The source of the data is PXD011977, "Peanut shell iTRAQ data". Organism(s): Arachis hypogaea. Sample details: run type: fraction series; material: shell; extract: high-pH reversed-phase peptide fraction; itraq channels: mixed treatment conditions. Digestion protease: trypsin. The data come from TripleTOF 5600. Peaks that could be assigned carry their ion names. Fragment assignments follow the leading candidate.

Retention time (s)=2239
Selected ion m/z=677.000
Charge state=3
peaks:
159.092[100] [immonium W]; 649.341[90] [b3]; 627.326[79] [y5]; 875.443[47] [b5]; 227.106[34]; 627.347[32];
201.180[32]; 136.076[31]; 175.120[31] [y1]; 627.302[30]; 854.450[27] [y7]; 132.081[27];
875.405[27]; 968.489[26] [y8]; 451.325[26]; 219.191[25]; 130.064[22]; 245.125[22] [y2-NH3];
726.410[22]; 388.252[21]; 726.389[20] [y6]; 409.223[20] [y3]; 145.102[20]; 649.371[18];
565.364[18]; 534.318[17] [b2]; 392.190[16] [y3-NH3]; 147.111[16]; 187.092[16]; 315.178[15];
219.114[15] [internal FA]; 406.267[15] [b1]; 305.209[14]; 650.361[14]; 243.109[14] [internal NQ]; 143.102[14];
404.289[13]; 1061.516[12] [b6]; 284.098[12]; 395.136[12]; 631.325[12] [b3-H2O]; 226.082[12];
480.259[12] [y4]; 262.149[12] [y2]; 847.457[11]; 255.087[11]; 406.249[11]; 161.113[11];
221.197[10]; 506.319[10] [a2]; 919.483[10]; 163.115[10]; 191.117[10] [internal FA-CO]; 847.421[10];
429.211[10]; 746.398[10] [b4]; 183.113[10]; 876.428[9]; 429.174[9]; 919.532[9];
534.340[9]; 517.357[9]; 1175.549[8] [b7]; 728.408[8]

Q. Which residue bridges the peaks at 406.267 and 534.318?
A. The difference is 128.051, which corresponds to glutamine (Q), residue mass 128.059.

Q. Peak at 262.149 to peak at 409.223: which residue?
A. Gap of 147.074 observed, consistent with residue mass 147.068 for phenylalanine (F).

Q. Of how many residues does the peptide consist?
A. Peptide length = 14 residues.

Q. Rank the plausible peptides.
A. [+304.2054]-TQDPEWNQVFAFSR (0.99)

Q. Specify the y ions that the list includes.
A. y1, y2, y3, y4, y5, y6, y7 and y8.

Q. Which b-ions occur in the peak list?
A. b1, b2, b3, b4, b5, b6 and b7.

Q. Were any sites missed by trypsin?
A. No missed cleavages.

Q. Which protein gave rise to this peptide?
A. C2 domain-containing protein (Ahy_A02g010083, A0A445EJ13), residues 311 to 324; number of other genes with the same peptide: 1.